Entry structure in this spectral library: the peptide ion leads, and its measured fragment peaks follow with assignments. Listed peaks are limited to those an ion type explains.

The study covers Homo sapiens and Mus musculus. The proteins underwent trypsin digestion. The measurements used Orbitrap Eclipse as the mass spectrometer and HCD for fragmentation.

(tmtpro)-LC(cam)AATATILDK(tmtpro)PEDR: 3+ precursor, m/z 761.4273
[1864.970, 8] (y14)
[1633.906, 16] (y12)
[1563.871, 19] (y11 13C)
[1562.868, 18] (y11)
[1461.821, 17] (y10)
[1390.783, 22] (y9)
[1334.731, 11] (b10)
[1289.736, 15] (y8)
[1176.653, 32] (y7)
[1088.608, 8] (b8-H2O)
[1063.572, 38] (y6)
[993.535, 18] (b7)
[975.524, 17] (b7-H2O)
[948.542, 100] (y5)
[931.517, 11] (y5-NH3)
[892.487, 18] (b6)
[821.451, 23] (b5)
[803.440, 12] (b5-H2O)
[774.432, 15] (int. DK(tmtpro)PE)
[720.404, 44] (b4)
[649.367, 49] (b3)
[621.371, 8] (a3)
[578.329, 36] (b2)
[550.335, 13] (a2)
[548.336, 9] (int. DK(tmtpro))
[516.242, 60] (y4)
[499.215, 12] (y4-NH3)
[474.776, 44] (y5^2+)
[418.299, 61] (b1)
[390.304, 30] (a1)
[305.215, 53] (tag ion)
[303.112, 15] (int. C(cam)AA)
[290.146, 39] (y2)
[232.075, 11] (int. C(cam)A)
[227.103, 8] (int. PE)
[175.119, 80] (y1)
[173.092, 9] (int. AT)
Conf.: near certain